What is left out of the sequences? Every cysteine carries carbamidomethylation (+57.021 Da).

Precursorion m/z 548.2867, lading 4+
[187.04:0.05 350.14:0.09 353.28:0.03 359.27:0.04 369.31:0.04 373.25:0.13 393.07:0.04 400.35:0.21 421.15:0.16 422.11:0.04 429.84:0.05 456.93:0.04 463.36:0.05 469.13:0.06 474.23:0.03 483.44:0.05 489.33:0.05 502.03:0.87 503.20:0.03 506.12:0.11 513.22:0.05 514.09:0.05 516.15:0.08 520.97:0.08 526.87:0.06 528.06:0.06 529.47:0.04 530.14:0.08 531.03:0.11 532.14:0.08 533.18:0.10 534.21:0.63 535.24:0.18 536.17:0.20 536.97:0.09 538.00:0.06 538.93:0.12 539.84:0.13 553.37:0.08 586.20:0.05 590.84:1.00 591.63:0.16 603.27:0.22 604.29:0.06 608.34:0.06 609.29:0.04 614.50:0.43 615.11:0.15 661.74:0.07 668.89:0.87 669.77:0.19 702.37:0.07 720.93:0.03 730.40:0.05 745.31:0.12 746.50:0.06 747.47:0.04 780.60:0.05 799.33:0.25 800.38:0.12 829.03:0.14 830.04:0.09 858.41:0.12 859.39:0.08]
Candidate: GEYALPPNWLHLPVAYHGR (prob. 99%)
Mods: none | Formula: C104H148N28O25 | Calculated mass: 2189.1170 Da | Precursor mass error: +0.3 ppm | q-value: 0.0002 | Observed mass: 2189.118 Da | Order not shown by the fragments: G1-E2, P7-L12, A15-Y16, H17-R19
Peak identities:
- 590.84: y15(3+)
- 668.89: y17(3+)
- 534.21: b5
- 614.50: y16(3+)
- 799.33: y7
- 603.27: y5
- 400.35: y7(2+)
- 535.24: b5 isotope
- 421.15: b4
- 829.03: y14(2+)
- 745.31: b13(2+)
- 800.38: y7 isotope
- 350.14: b3
- 702.37: y6
- 604.29: y5 isotope
- 187.04: b2
- 780.60: y13(2+)
- 586.20: y5-NH3
- 422.11: b4 isotope
- 369.31: y3

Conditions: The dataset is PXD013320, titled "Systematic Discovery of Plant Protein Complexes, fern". Organism of origin: Ceratopteris richardii. Sample details: run type: fraction series; material: frond extract; extract: native extract, size exclusion chromatography. Enzyme used for proteolysis: trypsin. Data acquired on Orbitrap Fusion. The fragment scans are low resolution (about ±0.5 m/z).